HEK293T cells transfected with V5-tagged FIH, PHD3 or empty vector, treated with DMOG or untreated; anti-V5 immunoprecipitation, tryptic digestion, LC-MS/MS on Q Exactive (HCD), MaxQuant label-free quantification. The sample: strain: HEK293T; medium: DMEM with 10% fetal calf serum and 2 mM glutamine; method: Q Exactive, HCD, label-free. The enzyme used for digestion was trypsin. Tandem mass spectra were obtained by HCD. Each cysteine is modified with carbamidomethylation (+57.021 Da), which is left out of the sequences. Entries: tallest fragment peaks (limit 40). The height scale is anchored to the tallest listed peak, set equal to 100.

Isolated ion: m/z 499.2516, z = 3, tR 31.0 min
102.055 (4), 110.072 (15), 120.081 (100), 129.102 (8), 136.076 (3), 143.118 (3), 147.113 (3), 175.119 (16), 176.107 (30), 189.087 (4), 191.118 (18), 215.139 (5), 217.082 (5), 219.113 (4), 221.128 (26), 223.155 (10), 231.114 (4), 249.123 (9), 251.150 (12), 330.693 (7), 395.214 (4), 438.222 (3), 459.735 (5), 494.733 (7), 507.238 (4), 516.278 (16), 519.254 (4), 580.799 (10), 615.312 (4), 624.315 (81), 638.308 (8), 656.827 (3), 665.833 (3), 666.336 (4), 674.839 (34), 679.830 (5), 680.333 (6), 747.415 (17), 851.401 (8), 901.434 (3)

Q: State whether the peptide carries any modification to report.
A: No modifications to list.

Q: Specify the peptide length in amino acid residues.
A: The peptide is 12 residues long.

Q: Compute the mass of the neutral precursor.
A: 1494.733 Da, obtained as 3 × (m/z − 1.00728).

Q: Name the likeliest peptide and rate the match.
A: FTSELEESRLER, 0.99

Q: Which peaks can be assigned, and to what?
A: y(1) 175.12; y(5)++ 330.69; y(6)++ 395.21; y(7)++ 459.74; y(8)++ 516.28; y(9)++ 580.80; y(10)++ 624.32; y(11)++ 674.84; b(2) 249.12; y(7)-NH3 901.43; y(10)-H2O++ 615.31; y(11)-H2O++ 665.83; b(2)-H2O 231.11; a(2) 221.13; int(TS) 189.09; int(SE) 217.08; immonium E 102.06; immonium F 120.08; y(11)-H2O++ isotope 666.34

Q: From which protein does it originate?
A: Signal-induced proliferation-associated 1-like protein 2 (SIPA1L2, Q9P2F8), residues 307 to 318.